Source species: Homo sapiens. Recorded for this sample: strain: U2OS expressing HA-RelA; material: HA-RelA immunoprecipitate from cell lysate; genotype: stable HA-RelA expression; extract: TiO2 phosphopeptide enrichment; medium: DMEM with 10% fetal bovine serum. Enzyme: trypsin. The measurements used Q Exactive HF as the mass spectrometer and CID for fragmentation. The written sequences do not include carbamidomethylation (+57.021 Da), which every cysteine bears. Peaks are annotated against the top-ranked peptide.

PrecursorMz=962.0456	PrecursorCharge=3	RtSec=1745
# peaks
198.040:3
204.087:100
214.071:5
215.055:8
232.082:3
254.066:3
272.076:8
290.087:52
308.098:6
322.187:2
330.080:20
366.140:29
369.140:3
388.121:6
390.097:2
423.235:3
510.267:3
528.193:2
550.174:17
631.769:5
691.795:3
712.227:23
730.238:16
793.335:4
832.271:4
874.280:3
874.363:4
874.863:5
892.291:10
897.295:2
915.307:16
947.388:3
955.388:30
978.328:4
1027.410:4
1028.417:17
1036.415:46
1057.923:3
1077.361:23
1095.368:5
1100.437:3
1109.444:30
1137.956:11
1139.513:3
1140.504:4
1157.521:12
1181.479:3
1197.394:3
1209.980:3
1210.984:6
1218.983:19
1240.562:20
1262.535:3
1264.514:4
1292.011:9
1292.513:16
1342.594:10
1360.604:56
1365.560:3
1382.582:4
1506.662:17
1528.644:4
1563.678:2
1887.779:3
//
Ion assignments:
322.187 y(2) +FR
423.235 y(3) +T
510.267 y(4) +S
369.140 b(3)-H2O
204.087 ox HexNAc
290.087 ox NeuGc-H2O
308.098 ox NeuGc
366.140 ox HexHexNAc
528.193 ox Hex2HexNAc
1157.521 Y0
1360.604 Y1
1563.678 Y2
1887.779 Y4
Best match: EEQFNSTFR, glycosylated (about 1727 Da of glycan, composition uncertain)
Estimated probability: 0.90